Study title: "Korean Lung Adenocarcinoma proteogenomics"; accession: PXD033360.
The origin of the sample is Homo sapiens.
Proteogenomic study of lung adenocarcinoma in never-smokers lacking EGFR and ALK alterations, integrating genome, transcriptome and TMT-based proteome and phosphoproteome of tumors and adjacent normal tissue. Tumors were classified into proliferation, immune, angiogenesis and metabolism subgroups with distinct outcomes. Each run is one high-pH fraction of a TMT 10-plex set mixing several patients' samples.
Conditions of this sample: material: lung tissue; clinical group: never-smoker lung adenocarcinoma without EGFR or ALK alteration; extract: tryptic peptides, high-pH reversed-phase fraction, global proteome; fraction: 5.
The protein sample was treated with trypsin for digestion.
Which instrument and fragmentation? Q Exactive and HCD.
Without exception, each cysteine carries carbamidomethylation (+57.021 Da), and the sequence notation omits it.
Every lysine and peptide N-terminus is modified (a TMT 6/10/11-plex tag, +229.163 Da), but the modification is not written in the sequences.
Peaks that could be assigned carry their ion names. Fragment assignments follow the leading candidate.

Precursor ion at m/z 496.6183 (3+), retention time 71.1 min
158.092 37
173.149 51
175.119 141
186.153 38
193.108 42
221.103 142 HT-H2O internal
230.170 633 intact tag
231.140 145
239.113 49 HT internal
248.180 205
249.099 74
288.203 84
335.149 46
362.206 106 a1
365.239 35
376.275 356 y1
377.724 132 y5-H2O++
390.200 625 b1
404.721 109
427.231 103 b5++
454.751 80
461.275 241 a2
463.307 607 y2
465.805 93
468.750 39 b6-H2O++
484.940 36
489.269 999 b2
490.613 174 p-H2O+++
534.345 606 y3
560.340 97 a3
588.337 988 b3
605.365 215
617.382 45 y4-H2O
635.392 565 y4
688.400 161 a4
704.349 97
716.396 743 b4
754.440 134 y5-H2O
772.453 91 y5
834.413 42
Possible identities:
1. CVVQHTASK	0.99
Modifications: only the fixed ones
Calculated mass: 1486.8332 Da
Mass error: -0.1 ppm
Share of listed intensity explained: 83%
Bond coverage: 8 of 8
Order not fixed by the main ion series: none